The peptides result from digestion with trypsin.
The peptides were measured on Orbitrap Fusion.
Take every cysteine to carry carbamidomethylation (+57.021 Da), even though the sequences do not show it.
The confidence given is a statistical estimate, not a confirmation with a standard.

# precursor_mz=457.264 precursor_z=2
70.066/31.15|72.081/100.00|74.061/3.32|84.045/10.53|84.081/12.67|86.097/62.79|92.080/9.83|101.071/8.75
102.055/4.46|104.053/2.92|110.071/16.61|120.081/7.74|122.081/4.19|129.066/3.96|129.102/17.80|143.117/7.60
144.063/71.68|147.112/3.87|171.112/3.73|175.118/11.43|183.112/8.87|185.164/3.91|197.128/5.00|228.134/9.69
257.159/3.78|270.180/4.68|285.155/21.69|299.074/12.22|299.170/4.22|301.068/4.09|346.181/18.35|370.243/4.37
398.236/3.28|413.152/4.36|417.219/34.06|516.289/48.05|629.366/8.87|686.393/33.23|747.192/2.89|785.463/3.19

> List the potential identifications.
GAVGIVAGGGR, probability 99%

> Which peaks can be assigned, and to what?
72.081: Imm-V; 86.097: Imm-L/I; 101.071: a2; 129.066: b2; 143.117: internal-AV-CO; 171.112: internal-AV; 175.118: y1; 228.134: b3; 257.159: a4; 270.180: internal-VGI; 285.155: b4; 346.181: y4; 370.243: a5; 398.236: b5; 417.219: y5; 516.289: y6; 629.366: y7; 686.393: y8; 785.463: y9

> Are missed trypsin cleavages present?
Missed sites: 0.

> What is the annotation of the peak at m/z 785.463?
m/z 785.463, ion y9, the last 9 residues (VGIVAGGGR), charge 1+.

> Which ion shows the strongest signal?
The annotation at m/z 72.081 is Imm-V, which stands for the immonium ion of valine.

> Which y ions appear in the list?
y1, y4, y5, y6, y7, y8 and y9.